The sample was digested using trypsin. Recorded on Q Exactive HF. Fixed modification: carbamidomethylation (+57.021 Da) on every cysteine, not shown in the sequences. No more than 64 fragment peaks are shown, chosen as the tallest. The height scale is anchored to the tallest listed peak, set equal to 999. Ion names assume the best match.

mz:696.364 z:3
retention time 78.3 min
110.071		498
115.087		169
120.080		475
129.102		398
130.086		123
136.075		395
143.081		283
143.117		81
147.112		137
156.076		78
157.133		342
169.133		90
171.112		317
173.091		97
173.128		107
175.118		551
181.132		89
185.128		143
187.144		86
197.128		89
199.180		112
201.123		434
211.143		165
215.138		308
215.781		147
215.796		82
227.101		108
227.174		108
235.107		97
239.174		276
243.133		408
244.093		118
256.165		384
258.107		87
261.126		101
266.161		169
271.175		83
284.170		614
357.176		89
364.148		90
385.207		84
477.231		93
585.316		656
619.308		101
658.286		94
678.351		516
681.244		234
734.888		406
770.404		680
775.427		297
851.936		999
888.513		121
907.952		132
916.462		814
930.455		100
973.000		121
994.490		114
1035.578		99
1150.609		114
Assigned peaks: immonium H at 110.071, a(2) at 115.087, y(1)-H2O at 129.102, y(1)-NH3 at 130.086, immonium Y at 136.075, b(2) at 143.081, y(1) at 147.112, internal-AI-CO at 157.133, internal-VT-CO at 173.128, internal-AI at 185.128, internal-TL-CO at 187.144, internal-TL-H2O at 197.128, internal-VT at 201.123, internal-TL at 215.138, internal-YA at 235.107, internal-IE at 243.133, b(3) at 256.165, y(2)-H2O at 266.161, y(2) at 284.170, internal-EYA at 364.148, b(4) at 385.207, internal-AIEY at 477.231, y(10)(2+) at 585.316, b(6) at 619.308, y(12)(2+) at 678.351, y(13)(2+) at 734.888, y(14)(2+) at 770.404, y(15)(2+) at 851.936, y(16)-NH3(2+) at 907.952, y(16)(2+) at 916.462, y(17)(2+) at 973.000
Sequence: AAIEYAIAN(+0.98)DRDSVTLVHK, almost certain, 98%
Mods: deamidation on N9 | Share of listed intensity explained: 69% | Order not shown by the fragments: A8-N9, D10-V17